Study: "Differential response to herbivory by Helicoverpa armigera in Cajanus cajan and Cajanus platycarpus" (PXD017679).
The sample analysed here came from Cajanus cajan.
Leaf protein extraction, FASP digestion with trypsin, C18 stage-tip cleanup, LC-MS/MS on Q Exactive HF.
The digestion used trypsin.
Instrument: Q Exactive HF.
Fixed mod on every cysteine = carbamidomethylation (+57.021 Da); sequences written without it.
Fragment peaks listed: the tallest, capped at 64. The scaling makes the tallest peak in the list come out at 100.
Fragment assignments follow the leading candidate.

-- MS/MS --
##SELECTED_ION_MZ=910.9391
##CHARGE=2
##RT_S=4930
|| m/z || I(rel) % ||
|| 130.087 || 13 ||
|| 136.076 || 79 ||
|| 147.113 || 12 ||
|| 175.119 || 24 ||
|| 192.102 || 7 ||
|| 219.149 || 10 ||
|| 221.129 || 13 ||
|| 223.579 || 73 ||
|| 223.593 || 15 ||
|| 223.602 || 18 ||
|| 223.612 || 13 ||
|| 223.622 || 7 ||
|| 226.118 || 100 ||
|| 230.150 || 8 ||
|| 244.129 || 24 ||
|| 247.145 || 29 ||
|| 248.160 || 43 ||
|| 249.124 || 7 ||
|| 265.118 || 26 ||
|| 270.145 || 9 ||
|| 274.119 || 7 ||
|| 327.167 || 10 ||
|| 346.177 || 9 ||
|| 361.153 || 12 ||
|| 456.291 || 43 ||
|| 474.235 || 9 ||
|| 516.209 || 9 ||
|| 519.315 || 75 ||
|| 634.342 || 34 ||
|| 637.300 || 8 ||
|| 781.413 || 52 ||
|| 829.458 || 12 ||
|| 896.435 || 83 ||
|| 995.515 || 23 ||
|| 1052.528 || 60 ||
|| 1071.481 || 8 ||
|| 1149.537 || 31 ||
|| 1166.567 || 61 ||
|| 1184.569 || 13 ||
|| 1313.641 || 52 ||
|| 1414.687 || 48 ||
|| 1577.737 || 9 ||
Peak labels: y1+ 147.113; y2+ 248.160; y5+ 519.315; y6+ 634.342; y7+ 781.413; y8+ 896.435; y9+ 995.515; y10+ 1052.528; y11+ 1166.567; y12+ 1313.641; y13+ 1414.687; y14+ 1577.737; b3+ 244.129; y1-NH3+ 130.087; y2-H2O+ 230.150; y11-NH3+ 1149.537; b3-H2O+ 226.118; b6-H2O+ 637.300; internal-TF-CO 221.129; internal-TF 249.124; internal-YT 265.118; Imm-Y 136.076
Top hit: GSVYTFNGVDFDGTITK
Posterior probability: 0.99
Mods: none | Chemical formula: C82H121N19O28 | Calculated mass: 1819.8628 Da | Cleavages seen: 12 of 16 | Observed mass: 1819.864 Da | Residues the ladder does not order: G1-V3, G13-I15